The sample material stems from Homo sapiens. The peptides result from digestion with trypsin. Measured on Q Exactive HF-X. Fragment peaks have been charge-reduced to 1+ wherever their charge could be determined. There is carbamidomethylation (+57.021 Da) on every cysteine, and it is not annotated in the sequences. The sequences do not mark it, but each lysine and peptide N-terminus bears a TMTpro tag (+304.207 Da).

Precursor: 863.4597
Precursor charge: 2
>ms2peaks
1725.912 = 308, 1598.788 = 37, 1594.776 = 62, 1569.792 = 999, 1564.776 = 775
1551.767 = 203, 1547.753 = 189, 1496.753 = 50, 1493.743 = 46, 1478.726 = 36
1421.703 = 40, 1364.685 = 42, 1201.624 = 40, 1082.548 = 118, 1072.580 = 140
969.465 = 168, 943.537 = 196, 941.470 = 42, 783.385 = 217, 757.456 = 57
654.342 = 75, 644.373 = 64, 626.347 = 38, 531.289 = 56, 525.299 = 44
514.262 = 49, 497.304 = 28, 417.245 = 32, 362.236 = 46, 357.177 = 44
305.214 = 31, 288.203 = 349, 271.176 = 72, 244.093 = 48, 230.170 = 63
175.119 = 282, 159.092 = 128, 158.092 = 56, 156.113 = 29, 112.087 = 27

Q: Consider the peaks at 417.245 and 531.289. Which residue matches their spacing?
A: A difference of 114.044 is observed; it matches asparagine (N), residue mass 114.043.

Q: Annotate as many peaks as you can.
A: y(1)+ 175.119; y(2)+ 288.203; y(3)+ 417.245; y(4)+ 531.289; y(5)+ 644.373; y(6)+ 757.456; y(7)+ 943.537; y(8)+ 1072.580; y(9)+ 1201.624; y(10)+ 1364.685; b(1)+ 362.236; b(2)+ 525.299; b(3)+ 654.342; b(4)+ 783.385; b(5)+ 969.465; b(6)+ 1082.548; y(1)-NH3+ 158.092; y(2)-NH3+ 271.176; y(4)-NH3+ 514.262; b(9)-NH3+ 1421.703; a(2)+ 497.304; a(3)+ 626.347; a(5)+ 941.470; precursor+ 1725.912; int NE 244.093; int LNE 357.177; Imm-R-NH3 112.087; Imm-W 159.092; cleaved tag 305.214

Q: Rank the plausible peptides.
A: GYEEWLLNEIR, 99%

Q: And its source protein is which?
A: Alpha-actinin-1 (ACTN1, P12814), residues 377 to 387; it is shared, with other genes numbering 2.